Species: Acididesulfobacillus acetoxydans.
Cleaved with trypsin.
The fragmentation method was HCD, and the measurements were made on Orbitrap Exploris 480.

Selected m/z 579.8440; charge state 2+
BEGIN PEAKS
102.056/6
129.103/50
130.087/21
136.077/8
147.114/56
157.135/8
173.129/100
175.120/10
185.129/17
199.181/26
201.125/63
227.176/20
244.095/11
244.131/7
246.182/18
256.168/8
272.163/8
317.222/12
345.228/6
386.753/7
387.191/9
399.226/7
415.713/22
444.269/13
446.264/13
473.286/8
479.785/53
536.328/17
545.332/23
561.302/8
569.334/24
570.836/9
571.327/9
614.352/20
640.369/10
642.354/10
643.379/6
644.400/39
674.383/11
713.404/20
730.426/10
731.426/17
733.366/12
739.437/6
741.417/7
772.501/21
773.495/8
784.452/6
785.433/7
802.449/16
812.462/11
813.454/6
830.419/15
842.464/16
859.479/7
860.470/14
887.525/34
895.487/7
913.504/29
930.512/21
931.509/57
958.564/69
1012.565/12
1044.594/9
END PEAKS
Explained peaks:
147.114 → y1 +K
246.182 → y2 +V
317.222 → y3 +A
446.264 → y4 +E
545.332 → y5 +V
644.400 → y6 +V
772.501 → y7 +K
386.753 → y7++
887.525 → y8 +D
444.269 → y8++
958.564 → y9 +A
479.785 → y9++
536.328 → y10++ +L
201.125 → b2 +SL
272.163 → b3 +A
387.191 → b4 +D
614.352 → b6 +KV
842.464 → b8 +VE
913.504 → b9 +A
1012.565 → b10 +V
129.103 → y1-H2O
130.087 → y1-NH3
895.487 → b9-H2O
173.129 → a2
570.836 → prec-H2O++
571.327 → prec-NH3++
157.135 → internal-LA-CO
185.129 → internal-LA
244.131 → internal-DK
399.226 → internal-VVEA
102.056 → imm(E)
Ranked matches:
#1 SLADKVVEAVK [0.99]
Modified residues: none; Molecular formula: C51H91N13O17; Theoretical neutral mass: 1157.6656 Da; Precursor mass error: +6.8 ppm; Bond coverage: 10 of 10; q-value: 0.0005; Precursor neutral mass: 1157.673 Da